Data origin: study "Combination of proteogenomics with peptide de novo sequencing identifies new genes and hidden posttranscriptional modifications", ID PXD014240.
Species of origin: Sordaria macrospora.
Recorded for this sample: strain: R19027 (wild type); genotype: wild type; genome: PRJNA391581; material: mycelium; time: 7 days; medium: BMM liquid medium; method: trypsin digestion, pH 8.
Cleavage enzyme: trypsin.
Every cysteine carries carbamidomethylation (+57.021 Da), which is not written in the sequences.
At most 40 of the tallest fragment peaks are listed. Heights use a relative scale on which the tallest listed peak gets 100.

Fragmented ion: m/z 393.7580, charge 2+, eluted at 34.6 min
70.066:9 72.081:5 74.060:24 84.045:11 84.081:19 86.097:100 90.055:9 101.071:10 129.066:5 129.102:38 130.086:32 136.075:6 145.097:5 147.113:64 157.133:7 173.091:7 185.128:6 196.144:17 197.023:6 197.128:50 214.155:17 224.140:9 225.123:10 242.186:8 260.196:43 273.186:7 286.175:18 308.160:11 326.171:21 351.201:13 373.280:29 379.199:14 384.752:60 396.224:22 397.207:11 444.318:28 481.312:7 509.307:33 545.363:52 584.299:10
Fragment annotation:
147.113  y1 +K
260.196  y2 +L
373.280  y3 +L
444.318  y4 +A
545.363  y5 +T
273.186  y5++
129.102  y1-H2O
130.086  y1-NH3
242.186  y2-H2O
224.140  b2-H2O
225.123  b2-NH3
326.171  b3-NH3
396.224  b4-H2O
397.207  b4-NH3
509.307  b5-H2O
101.071  a1
214.155  a2
384.752  parent-H2O++
145.097  TA-CO internal
157.133  AL-CO internal
173.091  TA internal
185.128  AL internal
286.175  LTA internal
74.060  Imm-T
84.045  Imm-Q-NH3
84.081  Imm-K-NH3
86.097  Imm-L/I
Leading candidate: QLTALLK
How sure: confident
PTMs: none; Intensity explained: 81%; Backbone bonds with an ion: 5 of 6; Protein match: ENTH domain-containing protein (SMACR_05777, A0A8S8ZIV0); Position in protein: 151-157; Protein's organism: Sordaria macrospora; Neutral mass: 785.501 Da; Stretches of unproven order: Q1-L2